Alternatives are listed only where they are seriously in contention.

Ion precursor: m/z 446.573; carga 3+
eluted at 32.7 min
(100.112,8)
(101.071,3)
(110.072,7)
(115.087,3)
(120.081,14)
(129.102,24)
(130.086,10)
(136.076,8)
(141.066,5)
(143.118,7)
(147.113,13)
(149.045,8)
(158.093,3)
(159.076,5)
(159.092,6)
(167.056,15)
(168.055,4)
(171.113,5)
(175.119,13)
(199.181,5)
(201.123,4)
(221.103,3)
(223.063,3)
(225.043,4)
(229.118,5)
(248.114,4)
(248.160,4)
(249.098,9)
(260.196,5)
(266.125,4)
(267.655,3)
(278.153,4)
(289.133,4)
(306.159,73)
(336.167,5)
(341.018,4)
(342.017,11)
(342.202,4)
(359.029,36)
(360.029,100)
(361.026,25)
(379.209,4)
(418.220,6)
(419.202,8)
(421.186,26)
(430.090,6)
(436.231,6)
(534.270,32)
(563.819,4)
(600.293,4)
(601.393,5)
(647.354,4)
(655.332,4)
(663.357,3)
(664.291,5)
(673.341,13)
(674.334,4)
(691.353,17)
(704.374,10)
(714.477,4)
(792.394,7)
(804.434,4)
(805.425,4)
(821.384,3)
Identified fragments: y1 +R = 175.119, y2 +M = 306.159, y3 +D = 421.186, y4 +I = 534.270, y5 +I = 647.354, y6 +G = 704.374, y7 +T = 805.425, b2 +QH = 266.125, b3 +L = 379.209, b4 +G = 436.231, b7 +PTG = 691.353, b8 +I = 804.434, y1-NH3 = 158.093, y2-NH3 = 289.133, b2-H2O = 248.114, b2-NH3 = 249.098, b4-H2O = 418.220, b4-NH3 = 419.202, b7-H2O = 673.341, a1 = 101.071, a7 = 663.357, int IID = 342.202, imm H = 110.072
Putative peptide: QHLGPTGIIDMR
Match confidence: near certain
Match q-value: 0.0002
Order taken from the database: Q1-H2

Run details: Protein cleavage by trypsin. Note that the instrument was Q Exactive HF-X.